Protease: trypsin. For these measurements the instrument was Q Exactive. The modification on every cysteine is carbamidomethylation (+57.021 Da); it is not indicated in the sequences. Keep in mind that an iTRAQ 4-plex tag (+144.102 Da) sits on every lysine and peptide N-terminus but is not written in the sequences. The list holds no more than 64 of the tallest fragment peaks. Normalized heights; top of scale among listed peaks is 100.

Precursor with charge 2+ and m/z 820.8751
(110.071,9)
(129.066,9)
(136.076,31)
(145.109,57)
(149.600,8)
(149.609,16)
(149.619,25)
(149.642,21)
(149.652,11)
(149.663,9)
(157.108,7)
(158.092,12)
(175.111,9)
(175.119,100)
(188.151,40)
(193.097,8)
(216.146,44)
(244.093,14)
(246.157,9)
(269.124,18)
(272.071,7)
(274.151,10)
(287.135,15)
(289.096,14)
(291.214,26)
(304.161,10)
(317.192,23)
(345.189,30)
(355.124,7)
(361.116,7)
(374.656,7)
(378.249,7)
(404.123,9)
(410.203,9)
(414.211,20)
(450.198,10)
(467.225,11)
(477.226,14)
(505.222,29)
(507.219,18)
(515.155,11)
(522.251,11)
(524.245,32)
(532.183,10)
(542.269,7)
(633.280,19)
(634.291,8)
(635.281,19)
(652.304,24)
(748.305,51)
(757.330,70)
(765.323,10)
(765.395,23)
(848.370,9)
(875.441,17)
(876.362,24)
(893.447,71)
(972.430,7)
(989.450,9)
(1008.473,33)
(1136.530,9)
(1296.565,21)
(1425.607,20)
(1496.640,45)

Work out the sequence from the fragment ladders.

Charge 2+ and m/z 820.8751 put the neutral mass of the precursor at 1639.736 Da.

y series, C-terminal end first, starting from the mass of water plus a proton (19.018):
y1 175.119: +156.101 = R
y2 304.161: +129.042 = E
y3 467.225: +163.064 = Y
y4 524.245: +57.020 = G
y5 652.304: +128.059 = Q
y6 765.395: +113.091 = L/I
y7 893.447: +128.052 = Q
y8 1008.473: +115.026 = D
y9 1136.530: +128.057 = Q
y10 1296.565: +160.035 = C(+57.02)
y11 1425.607: +129.042 = E
Final y -> MH+: 215.14 = A with the terminal +144.10

The b series is read from the N-terminus and starts from a proton (1.007):
b1 216.146: +215.139 = A with the terminal +144.10
b2 345.189: +129.043 = E
b3 505.222: +160.033 = C(+57.02)
b4 633.280: +128.058 = Q
b5 748.305: +115.025 = D
b6 876.362: +128.057 = Q
b7 989.450: +113.088 = L/I

Matched peptide: AECQDQLQGYER. Calculated mass: 1639.738 Da. These steps cannot tell L from I.

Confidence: 99%
Identified fragments:
mz,ion
136.076,immonium Y
145.109,intact tag
157.108,y1-H2O
158.092,y1-NH3
175.119,y1
188.151,a1
216.146,b1
244.093,int QD
287.135,y2-NH3
289.096,int CQ
304.161,y2
317.192,a2
345.189,b2
404.123,int CQD
450.198,y3-NH3
467.225,y3
477.226,a3
505.222,b3
507.219,y4-NH3
524.245,y4
532.183,int CQDQ
633.280,b4
634.291,y5-H2O
635.281,y5-NH3
652.304,y5
748.305,b5
765.395,y6
848.370,a6
875.441,y7-H2O
876.362,b6
893.447,y7
972.430,b7-NH3
989.450,b7
1008.473,y8
1136.530,y9
1296.565,y10
1425.607,y11